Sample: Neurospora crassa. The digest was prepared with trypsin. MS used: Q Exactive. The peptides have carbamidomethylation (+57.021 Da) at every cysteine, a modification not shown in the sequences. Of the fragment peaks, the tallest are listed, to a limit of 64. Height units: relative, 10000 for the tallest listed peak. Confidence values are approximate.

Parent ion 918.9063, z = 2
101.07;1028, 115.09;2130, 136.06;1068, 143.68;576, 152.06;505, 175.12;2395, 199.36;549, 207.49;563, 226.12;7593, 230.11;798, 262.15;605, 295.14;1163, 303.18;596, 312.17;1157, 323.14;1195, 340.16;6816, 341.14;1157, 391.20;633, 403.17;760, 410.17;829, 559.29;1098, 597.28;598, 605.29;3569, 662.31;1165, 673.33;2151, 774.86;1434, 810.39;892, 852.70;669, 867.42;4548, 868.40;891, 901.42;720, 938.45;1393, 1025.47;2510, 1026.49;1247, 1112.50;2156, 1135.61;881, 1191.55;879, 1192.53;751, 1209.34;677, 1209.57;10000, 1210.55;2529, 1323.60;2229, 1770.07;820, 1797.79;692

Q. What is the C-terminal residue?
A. Arginine, i.e. R.

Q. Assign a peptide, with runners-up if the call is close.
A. [Acetyl]-MDPQNPSSAGHNQQQR - 0.99

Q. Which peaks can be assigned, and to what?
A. 175.12 = y1+, 303.18 = y2+, 559.29 = y4+, 673.33 = y5+, 810.39 = y6+, 867.42 = y7+, 938.45 = y8+, 1025.47 = y9+, 1112.50 = y10+, 1209.57 = y11+, 605.29 = y11++, 1323.60 = y12+, 662.31 = y12++, 774.86 = y14++, 1191.55 = y11-H2O+, 1192.53 = y11-NH3+, 226.12 = int PQ, 341.14 = int DPQ, 101.07 = immonium Q